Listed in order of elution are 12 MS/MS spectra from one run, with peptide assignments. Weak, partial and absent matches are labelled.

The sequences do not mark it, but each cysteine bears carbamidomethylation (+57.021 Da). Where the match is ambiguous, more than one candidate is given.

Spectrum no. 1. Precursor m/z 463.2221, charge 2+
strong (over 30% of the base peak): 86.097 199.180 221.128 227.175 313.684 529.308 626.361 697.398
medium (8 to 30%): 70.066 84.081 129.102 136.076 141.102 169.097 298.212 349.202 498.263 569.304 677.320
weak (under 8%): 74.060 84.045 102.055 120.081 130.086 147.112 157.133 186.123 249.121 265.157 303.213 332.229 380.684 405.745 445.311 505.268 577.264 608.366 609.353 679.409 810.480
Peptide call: TFGDTTQR
Estimated probability: 25%
Other candidates: n/a
Peaks accounted for:
  221.128 a2+
  677.320 y6+
  120.081 immonium F
  505.268 y4+
  74.060 a1+
  84.045 immonium Q-NH3
  249.121 b2+

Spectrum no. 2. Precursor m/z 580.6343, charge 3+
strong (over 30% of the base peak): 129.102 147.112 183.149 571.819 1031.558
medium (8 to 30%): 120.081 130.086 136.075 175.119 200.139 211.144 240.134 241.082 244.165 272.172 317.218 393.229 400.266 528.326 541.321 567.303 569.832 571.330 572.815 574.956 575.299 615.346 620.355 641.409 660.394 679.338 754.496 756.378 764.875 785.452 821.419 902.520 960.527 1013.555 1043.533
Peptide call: no confident match
Some peaks fit a peptide that may have been co-isolated: KEELTLEGIK, charge 2, m/z 580.33; its peaks: y1+ 147.112, y3+ 317.218, y6+ 660.394, y8+ 902.520, b9+ 1013.555, y9+ 1031.558

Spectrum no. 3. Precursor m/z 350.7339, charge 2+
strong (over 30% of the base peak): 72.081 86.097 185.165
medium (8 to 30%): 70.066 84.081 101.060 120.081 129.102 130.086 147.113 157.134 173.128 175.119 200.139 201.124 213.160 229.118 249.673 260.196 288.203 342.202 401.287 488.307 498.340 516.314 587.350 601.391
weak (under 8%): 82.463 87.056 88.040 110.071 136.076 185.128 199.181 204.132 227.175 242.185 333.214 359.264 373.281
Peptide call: not identified

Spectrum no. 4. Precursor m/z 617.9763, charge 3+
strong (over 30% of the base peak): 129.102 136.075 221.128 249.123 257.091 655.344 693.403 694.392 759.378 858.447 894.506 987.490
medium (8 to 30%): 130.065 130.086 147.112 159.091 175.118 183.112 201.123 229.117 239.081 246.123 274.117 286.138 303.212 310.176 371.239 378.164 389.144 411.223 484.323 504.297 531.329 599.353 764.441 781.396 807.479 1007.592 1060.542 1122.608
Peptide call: unidentified
Some peaks fit a peptide that may have been co-isolated: TFEVCDLPVR, charge 2, m/z 618.31; its peaks: y1+ 175.118, b2+ 249.123, y3+ 371.239, b3+ 378.164, y4+ 484.323, y5+ 599.353, y6+ 759.378, y7+ 858.447, y8+ 987.490

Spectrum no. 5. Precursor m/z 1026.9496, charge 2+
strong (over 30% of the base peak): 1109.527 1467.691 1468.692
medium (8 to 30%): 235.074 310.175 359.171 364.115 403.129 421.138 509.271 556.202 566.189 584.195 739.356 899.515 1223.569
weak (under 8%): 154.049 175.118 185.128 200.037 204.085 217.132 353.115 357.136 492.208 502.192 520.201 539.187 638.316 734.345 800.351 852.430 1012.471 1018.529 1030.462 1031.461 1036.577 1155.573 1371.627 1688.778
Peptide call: unknown
Some peaks fit a peptide that may have been co-isolated: SM[Oxidation]EGYPFNPCLTEAQYK, charge 2, m/z 1025.95; its peaks: b2+ 235.074, y2+ 310.175, b3+ 364.115, b4+ 421.138, y4+ 509.271, y5+ 638.316, y8+ 1012.471, y9+ 1109.527, y10+ 1223.569, y12+ 1467.691

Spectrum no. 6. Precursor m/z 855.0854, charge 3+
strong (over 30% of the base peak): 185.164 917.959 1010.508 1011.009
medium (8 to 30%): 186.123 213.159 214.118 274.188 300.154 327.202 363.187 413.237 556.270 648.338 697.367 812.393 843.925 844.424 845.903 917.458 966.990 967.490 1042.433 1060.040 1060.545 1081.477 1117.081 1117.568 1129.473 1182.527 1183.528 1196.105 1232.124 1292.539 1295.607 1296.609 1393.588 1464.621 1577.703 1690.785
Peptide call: none found

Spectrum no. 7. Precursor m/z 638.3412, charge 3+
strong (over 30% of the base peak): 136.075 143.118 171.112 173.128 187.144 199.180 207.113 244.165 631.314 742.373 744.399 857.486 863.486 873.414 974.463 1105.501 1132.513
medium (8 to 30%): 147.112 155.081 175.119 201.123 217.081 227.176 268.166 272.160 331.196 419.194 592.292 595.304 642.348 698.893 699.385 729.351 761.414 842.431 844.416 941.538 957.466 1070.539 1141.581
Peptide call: unidentified
Some peaks fit a peptide that may have been co-isolated: GLMTMFYTSPK, charge 2, m/z 638.31; its peaks: y1+ 147.112, b2+ 171.112, y2+ 244.165, y3+ 331.196, y5+ 595.304, y6+ 742.373, y7+ 873.414, y8+ 974.463, y9+ 1105.501

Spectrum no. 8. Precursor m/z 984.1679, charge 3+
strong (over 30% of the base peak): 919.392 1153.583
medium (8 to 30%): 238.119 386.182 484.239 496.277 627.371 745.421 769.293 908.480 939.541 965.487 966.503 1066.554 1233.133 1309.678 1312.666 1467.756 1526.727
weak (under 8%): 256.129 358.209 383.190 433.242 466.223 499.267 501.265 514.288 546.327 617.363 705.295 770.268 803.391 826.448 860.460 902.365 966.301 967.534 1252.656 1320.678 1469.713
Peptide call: unassigned

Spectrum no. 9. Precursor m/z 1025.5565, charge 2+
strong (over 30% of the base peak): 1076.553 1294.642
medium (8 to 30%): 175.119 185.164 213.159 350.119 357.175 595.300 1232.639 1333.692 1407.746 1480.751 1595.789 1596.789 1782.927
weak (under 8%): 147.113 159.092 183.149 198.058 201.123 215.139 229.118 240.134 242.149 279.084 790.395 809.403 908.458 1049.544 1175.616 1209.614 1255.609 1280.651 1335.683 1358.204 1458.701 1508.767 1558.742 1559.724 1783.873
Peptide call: not identified
Some peaks fit a peptide that may have been co-isolated: VILQDFTGVPAVVDFAAMR, charge 2, m/z 1025.05; its peaks: y1+ 175.119, b2+ 213.159, y5+ 595.300, y10+ 1076.553, y11+ 1175.616, y12+ 1232.639, y13+ 1333.692, y15+ 1595.789

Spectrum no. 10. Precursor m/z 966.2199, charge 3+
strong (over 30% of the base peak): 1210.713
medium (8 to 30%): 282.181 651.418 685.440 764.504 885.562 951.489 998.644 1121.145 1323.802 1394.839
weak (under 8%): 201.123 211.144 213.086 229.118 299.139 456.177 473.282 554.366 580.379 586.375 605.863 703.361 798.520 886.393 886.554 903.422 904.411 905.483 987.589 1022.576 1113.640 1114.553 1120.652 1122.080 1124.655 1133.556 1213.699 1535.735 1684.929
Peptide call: unknown

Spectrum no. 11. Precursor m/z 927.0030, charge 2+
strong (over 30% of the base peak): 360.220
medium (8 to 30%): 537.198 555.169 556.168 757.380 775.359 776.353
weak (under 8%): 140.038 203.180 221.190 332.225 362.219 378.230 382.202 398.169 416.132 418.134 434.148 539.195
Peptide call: no peptide assigned

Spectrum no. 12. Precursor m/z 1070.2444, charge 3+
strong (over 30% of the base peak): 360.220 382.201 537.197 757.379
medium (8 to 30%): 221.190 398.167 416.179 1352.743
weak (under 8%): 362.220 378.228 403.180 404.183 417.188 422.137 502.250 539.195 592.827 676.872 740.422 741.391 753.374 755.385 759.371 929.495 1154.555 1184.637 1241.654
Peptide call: unidentified

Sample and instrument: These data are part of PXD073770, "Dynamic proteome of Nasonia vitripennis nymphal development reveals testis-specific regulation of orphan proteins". The sample analysed here came from Nasonia vitripennis. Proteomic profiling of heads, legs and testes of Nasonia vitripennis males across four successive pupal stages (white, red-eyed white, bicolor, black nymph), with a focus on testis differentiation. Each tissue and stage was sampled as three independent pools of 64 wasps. For digestion, trypsin was used. MS instrument: Q Exactive HF.